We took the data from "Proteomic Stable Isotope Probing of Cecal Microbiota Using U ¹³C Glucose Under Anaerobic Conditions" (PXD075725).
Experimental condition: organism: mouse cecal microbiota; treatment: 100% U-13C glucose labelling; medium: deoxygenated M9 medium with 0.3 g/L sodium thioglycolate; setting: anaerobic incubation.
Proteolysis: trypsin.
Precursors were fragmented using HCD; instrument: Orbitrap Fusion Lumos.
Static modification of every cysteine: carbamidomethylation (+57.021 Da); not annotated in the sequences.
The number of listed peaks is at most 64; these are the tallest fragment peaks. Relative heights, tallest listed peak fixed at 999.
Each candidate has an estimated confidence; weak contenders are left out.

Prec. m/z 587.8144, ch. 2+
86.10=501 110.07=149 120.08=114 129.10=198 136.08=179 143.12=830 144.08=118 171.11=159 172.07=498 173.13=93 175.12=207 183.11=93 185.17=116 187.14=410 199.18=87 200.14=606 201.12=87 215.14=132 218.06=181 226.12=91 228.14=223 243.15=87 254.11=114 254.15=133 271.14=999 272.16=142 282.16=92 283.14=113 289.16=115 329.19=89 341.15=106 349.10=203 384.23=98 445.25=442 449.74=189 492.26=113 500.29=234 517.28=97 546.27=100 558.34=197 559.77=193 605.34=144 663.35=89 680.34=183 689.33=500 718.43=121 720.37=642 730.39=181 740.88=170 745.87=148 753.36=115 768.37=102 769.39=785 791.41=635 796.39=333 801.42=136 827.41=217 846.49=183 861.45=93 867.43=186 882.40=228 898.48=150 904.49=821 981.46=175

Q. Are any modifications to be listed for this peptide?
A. No modification to report.

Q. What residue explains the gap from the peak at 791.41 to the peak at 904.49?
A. The residue matching the gap of 113.08 is leucine or isoleucine (L/I), residue mass 113.08.

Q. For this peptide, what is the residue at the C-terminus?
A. R, that is, arginine.

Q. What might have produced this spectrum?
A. NGVLAGYPVER - confident, 99%

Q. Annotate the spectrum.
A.
ion	m/z
imm. L/I	86.10
imm. Y	136.08
a2	144.08
b2	172.07
y1	175.12
a3	243.15
b3-NH3	254.11
b3	271.14
b4	384.23
y4	500.29
y5	663.35
y6	720.37
y7	791.41
y8	904.49

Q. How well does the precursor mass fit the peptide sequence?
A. Theory gives m/z 587.8144; the error is then 0.0 ppm.

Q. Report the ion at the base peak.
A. That peak, m/z 271.14, is b3: the first 3 residues (NGV), charge 1+.

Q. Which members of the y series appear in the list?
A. y1, y4, y5, y6, y7 and y8.

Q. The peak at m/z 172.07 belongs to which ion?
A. Ion b2 is the peak at m/z 172.07: the first 2 residues (NG), charge 1+.